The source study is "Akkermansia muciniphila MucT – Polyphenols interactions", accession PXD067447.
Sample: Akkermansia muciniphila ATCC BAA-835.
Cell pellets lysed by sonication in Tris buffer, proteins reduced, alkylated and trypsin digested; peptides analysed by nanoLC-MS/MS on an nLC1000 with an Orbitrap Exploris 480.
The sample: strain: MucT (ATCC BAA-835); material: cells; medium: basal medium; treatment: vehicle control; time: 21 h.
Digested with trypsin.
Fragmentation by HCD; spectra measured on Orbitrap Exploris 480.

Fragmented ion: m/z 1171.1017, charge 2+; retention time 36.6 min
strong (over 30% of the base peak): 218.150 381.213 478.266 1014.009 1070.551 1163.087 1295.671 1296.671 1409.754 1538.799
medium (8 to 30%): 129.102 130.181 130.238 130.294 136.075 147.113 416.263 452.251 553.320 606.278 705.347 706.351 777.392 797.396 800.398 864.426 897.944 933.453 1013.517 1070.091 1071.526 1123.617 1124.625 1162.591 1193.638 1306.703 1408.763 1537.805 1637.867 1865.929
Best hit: LFESEVVEIGDQTVEIHGIAR - 90%
Modifications: none
Calculated monoisotopic mass: 2340.1961 Da
Precursor mass error: -3.1 ppm
Share of listed intensity explained: 26%
Bonds covered: 8 of 20
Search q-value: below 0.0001
Organism: Akkermansia muciniphila
Peak identities: y12 isotope (1296.67), y12 (1295.67), y5 (553.32), b6 (705.35), precursor-NH3++ (1162.59), y13 (1408.76), y14 (1537.81), y4 (416.26), y10 isotope (1124.63), y10 (1123.62), b5 (606.28), b8 (933.45)
Apparently also in the isolation window: RYGVSSFPSVLLMEGNGAPYAK/2 at m/z 1172.09, with y1 (147.11), y2 (218.15), y3 (381.21), y4 (478.27), y8 (777.39), b7 (797.40), b11 (1193.64), b18 (1865.93)